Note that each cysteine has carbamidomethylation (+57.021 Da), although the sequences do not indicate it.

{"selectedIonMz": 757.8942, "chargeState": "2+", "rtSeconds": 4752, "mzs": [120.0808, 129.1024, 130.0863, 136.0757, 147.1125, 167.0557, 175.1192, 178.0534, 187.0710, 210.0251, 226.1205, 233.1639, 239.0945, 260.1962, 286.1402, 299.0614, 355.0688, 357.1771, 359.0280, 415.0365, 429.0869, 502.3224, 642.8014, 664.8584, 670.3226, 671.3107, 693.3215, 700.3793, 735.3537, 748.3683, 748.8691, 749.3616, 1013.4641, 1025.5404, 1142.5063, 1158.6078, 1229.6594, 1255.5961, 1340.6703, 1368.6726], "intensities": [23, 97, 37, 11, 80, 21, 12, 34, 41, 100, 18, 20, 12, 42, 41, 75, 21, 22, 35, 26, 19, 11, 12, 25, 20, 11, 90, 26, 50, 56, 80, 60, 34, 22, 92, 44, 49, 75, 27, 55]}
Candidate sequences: {"DAVAANERADELLK": "99%"}
Matched intensity: 46%
Bonds covered: 8 of 13
From protein: Laminin subunit gamma-1 (LanB2, P15215)
Location: 1315-1328
Species: Drosophila melanogaster
Measured neutral mass: 1513.774 Da
Fragment ions:
129.1024,y1-H2O
130.0863,y1-NH3
147.1125,y1
187.0710,b2
260.1962,y2
286.1402,b3
357.1771,b4
502.3224,y4
664.8584,y12^2
700.3793,y13^2
1013.4641,b10
1142.5063,b11
1158.6078,y10
1255.5961,b12
1340.6703,a13
1368.6726,b13

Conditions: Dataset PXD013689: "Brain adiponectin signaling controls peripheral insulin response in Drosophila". The sample under study is from Drosophila melanogaster. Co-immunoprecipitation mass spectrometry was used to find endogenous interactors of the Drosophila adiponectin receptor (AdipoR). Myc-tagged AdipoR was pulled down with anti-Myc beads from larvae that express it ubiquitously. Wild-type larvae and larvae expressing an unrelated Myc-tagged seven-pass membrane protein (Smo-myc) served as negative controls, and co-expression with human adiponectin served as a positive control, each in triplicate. Sample details: material: whole larvae lysate; extract: anti-Myc immunoprecipitation. Proteins were proteolysed with trypsin. These spectra were measured on Q Exactive.